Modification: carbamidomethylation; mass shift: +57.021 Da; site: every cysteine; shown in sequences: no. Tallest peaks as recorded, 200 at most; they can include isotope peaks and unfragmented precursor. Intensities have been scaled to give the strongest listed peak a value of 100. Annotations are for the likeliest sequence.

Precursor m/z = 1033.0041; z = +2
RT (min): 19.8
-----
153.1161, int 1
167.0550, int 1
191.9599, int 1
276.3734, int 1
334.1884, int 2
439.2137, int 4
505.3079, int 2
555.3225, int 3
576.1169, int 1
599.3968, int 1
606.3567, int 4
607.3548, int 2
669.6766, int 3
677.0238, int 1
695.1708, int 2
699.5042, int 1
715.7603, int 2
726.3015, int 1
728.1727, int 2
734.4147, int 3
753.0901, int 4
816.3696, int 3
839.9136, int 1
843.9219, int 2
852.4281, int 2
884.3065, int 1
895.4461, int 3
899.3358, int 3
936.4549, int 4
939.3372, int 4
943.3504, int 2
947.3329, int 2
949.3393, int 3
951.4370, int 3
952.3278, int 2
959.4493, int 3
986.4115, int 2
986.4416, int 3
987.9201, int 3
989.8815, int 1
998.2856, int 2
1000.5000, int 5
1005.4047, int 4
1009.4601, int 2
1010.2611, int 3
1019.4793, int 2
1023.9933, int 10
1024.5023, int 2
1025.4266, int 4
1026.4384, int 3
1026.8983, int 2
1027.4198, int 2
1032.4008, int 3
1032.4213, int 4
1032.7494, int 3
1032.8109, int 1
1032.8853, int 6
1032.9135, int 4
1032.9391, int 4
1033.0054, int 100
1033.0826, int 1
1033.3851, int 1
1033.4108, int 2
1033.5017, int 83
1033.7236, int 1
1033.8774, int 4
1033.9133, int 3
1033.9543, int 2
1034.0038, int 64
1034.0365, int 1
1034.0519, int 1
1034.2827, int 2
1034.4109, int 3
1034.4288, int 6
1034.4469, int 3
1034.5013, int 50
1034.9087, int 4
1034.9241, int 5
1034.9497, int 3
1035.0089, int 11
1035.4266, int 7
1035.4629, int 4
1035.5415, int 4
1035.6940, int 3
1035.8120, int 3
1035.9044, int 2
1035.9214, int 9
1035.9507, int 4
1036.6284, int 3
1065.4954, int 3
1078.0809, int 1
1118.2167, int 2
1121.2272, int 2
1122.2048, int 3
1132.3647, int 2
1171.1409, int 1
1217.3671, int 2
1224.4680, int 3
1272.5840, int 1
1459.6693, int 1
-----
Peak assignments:
555.3225  y5
606.3567  b5
607.3548  b5+i
734.4147  b6
951.4370  b17-NH3^2
1000.5000  y9
1023.9933  p-H2O^2
1024.5023  p-H2O^2+i
1033.0054  p^2
1459.6693  y13
Peptide call: EHLLLQSEDTTQDSLHAK (45%); HELLLQSEDTTQDSLHAK (10%)
Observed mass: 2063.994 Da

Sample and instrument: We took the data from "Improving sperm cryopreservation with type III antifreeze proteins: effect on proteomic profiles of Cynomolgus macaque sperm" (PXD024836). The study asks how antifreeze protein III (AFP III) protects cynomolgus macaque sperm during cryopreservation. Sperm proteomes of three groups were compared: fresh sperm, sperm frozen-thawed without AFP III, and sperm frozen-thawed with 0.1 µg/ml AFP III. The sample: organism: Macaca fascicularis; material: sperm. Peptides were produced with trypsin as the protease. Analysis was carried out on timsTOF Pro.